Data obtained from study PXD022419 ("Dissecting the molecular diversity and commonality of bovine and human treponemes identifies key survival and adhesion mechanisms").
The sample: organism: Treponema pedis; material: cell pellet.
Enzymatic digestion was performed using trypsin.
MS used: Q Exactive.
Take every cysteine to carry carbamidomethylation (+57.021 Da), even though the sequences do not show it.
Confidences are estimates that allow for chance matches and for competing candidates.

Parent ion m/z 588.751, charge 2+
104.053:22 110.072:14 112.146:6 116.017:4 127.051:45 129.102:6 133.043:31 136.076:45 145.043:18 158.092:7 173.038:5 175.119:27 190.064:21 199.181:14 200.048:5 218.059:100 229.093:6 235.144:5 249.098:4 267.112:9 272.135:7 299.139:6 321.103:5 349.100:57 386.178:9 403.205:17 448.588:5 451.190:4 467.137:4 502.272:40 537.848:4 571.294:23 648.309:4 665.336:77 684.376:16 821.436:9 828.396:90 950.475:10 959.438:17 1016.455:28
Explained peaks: {"175.12": "y1", "403.21": "y3", "502.27": "y4", "665.34": "y5", "828.40": "y6", "959.44": "y7", "1016.46": "y8", "218.06": "b2", "349.10": "b3", "158.09": "y1-NH3", "272.14": "y2-NH3", "386.18": "y3-NH3", "648.31": "y5-NH3", "200.05": "b2-H2O", "133.04": "a1", "190.06": "a2", "321.10": "a3", "229.09": "internal-NN", "104.05": "M immonium", "136.08": "Y immonium"}
Top hit: CGMYYVNNR
Posterior probability: 99%
Other possibilities: none in contention
Mods: only the fixed ones
Formula: C49H73N15O15S2
Cleavages seen: 7 of 8
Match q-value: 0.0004
Observed mass: 1175.487 Da
Stretches of unproven order: none